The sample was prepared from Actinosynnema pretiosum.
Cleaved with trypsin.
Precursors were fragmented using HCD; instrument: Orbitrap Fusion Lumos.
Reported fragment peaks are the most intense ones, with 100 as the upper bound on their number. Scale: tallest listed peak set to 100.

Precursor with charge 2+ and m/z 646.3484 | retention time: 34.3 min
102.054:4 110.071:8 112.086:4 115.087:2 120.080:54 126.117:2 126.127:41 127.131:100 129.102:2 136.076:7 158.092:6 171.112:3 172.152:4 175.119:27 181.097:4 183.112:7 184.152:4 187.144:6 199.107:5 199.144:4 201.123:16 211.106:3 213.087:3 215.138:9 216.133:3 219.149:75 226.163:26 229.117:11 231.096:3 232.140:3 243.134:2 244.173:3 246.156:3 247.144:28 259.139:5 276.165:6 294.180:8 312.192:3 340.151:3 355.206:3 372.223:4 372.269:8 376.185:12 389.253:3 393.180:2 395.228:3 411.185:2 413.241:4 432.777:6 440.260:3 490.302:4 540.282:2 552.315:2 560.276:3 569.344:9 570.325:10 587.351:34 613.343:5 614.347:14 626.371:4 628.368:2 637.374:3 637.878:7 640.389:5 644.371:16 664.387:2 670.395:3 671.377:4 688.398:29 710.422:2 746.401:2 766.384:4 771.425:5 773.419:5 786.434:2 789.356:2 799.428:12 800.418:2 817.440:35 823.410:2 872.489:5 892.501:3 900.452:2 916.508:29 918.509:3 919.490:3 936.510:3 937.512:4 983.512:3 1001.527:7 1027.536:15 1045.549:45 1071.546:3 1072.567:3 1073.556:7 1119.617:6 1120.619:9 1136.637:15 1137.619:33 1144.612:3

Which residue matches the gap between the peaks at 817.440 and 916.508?
Peak-to-peak difference 99.068; matches valine (V), residue mass 99.068.

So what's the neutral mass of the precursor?
1290.682 Da, i.e. (m/z − 1.00728) × 2.

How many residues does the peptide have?
11 amino acid residues.

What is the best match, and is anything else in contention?
FVEVETPTLTR
Estimated confidence: confident
Other contenders: none close

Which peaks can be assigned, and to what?
a2 219.149; imm. F 120.080; y9 1045.549; y7 817.440; y5 587.351; y6 688.398; y8 916.508; b2 247.144; y1 175.119; int. VE-CO 201.123; y9-H2O 1027.536; y7-H2O 799.428; b3 376.185; int. VE 229.117; y5-NH3 570.325; int. TL 215.138; y5-H2O 569.344; y5^2 294.180; y2 276.165; y1-NH3 158.092; int. TL-CO 187.144; int. TP 199.107; y2-NH3 259.139; y4 490.302; int. TP-H2O 181.097; imm. E 102.054; y6-NH3 671.377; y3-NH3 372.223; int. TPTL 413.241; imm. R-NH3 112.086; int. PTL 312.192; int. VE-H2O 211.106; y3 389.253; int. ET-H2O 213.087; int. ET 231.096; y6-H2O 670.395; y10 1144.612; int. TP-CO 171.112; y7-NH3 800.418

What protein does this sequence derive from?
Aspartate--tRNA(Asp/Asn) ligase (aspS, A0AA45R6E3), residues 158 to 168.

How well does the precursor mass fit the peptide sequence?
Calc. m/z 646.3483, error +0.2 ppm.

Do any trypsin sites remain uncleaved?
Zero.

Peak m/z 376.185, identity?
Identity of m/z 376.185: b3 - the first 3 residues (FVE), charge 1+.